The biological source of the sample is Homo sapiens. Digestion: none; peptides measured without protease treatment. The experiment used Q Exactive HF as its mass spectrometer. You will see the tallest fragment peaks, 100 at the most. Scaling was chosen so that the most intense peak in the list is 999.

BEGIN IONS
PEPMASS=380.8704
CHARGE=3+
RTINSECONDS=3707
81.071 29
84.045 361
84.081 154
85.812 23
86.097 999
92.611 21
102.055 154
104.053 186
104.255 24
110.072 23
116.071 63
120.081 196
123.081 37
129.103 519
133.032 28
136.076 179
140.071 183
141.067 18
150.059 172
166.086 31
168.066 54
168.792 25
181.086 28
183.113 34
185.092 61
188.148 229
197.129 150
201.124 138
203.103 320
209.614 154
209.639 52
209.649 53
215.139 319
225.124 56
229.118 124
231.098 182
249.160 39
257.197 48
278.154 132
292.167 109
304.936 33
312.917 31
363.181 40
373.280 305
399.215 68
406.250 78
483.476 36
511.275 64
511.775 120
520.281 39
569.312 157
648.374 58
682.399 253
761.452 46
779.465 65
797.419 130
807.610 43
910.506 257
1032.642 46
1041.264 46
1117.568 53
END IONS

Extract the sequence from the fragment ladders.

In neutral form, the 3+ precursor at m/z 380.8704 has a mass of 1139.589 Da.

From a start of water plus a proton (19.018), the y ions read from the C-terminal end:
y1 150.059: +131.041 = M
y2 278.154: +128.095 = K
y3 406.250: +128.096 = K
y4 569.312: +163.062 = Y
y5 682.399: +113.087 = L/I
y6 797.419: +115.020 = D
y7 910.506: +113.087 = L/I
Final y -> MH+: 230.09 = a gap that could be E + T, or M + V

Reading, N- to C-terminus: (230.09 Da)LDLYKKM (unresolved stretches are given as masses). L is written for L/I.

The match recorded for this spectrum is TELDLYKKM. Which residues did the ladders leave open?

230.09 = TE (calculated 230.090)
Its calculated mass is 1139.590 Da, and the precursor gives 1139.589.

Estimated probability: 99%
Peaks accounted for:
immonium L/I: 86.10
immonium E-H2O: 84.05
a2: 203.10
y7: 910.51
y5: 682.40
immonium M: 104.05
b2: 231.10
immonium Y: 136.08
y1: 150.06
y4: 569.31
immonium E: 102.06
immonium K-NH3: 84.08
internal-LD-CO: 201.12
y2: 278.15
y6: 797.42
internal-LD: 229.12
internal-YK: 292.17
y3: 406.25
y6++: 399.22
y8-H2O++: 511.28
internal-KK: 257.20
y8++: 520.28